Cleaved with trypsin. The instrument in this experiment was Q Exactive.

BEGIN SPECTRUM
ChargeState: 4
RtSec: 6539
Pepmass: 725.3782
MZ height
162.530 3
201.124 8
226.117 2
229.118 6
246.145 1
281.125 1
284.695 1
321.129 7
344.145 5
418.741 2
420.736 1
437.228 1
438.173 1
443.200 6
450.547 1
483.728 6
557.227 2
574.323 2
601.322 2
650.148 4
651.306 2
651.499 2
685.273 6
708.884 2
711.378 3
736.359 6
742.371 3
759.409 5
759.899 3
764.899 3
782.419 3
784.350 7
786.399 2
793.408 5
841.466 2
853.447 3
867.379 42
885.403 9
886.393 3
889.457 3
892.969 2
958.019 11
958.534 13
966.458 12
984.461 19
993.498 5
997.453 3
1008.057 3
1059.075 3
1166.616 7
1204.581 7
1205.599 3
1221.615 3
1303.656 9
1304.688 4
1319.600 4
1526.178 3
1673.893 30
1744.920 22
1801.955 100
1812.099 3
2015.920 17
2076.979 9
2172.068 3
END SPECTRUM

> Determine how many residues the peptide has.
Number of residues: 28.

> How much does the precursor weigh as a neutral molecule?
2897.484 Da [(m/z − 1.00728) × 4].

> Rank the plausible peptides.
[Gln->pyro-Glu]-QSDKDQVTVIGAGVTLHEALAAHDQLAK
P(correct): 0.99

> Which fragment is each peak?
201.124 = y2-NH3; 443.200 = b8 2+; 483.728 = b9-H2O 2+; 557.227 = b5; 574.323 = y5; 601.322 = y18 3+; 685.273 = b6; 708.884 = y13 2+; 711.378 = y6; 759.409 = y14 2+; 782.419 = y7; 784.350 = b7; 853.447 = y8; 867.379 = b8-H2O; 885.403 = b8; 892.969 = y18-NH3 2+; 958.019 = y19 2+; 966.458 = b9-H2O; 984.461 = b9; 1166.616 = y11; 1303.656 = y12; 1673.893 = y16; 1744.920 = y17; 1801.955 = y18

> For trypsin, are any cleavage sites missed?
missed=1; after K4.

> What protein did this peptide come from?
Transketolase (LOC113094719, A0A6P6P4Q0, Carassius auratus), residues 500 to 527.

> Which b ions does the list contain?
b5, b6, b7, b8 and b9.

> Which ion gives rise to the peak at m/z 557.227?
The peak at m/z 557.227 comes from b5, that is, the first 5 residues (QSDKD), charge 1+.